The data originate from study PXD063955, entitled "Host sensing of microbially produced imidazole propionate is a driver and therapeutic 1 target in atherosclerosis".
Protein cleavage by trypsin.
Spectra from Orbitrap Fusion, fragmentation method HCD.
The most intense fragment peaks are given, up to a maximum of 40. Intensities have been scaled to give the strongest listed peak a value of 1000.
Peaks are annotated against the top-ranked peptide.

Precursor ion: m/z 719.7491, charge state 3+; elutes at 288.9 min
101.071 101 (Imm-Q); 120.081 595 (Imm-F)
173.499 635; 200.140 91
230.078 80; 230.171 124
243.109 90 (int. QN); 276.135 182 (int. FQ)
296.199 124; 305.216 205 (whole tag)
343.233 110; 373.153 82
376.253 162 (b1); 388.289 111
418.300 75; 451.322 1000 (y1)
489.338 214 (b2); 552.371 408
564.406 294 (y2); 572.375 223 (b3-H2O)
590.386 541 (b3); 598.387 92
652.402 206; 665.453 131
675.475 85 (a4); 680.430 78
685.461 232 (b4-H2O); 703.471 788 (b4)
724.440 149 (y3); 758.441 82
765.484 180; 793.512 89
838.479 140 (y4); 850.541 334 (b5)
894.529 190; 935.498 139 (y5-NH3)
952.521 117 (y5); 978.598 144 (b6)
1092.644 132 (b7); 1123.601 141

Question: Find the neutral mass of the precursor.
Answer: First m/z − 1.00728, then × 3: 2156.225 Da.

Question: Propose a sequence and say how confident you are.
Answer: (tmtpro)-ALTLFQNINNC(cam)LK(tmtpro), probability 99%

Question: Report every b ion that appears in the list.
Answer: b1, b2, b3, b4, b5, b6 and b7.

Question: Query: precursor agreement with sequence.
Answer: By calculation the m/z is 719.7497, which means an error of -0.8 ppm.

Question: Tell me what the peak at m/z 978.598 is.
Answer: Assignment for m/z 978.598: b6, i.e. the first 6 residues (ALTLFQ), charge 1+.

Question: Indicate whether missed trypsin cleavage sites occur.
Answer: Missed sites: 0.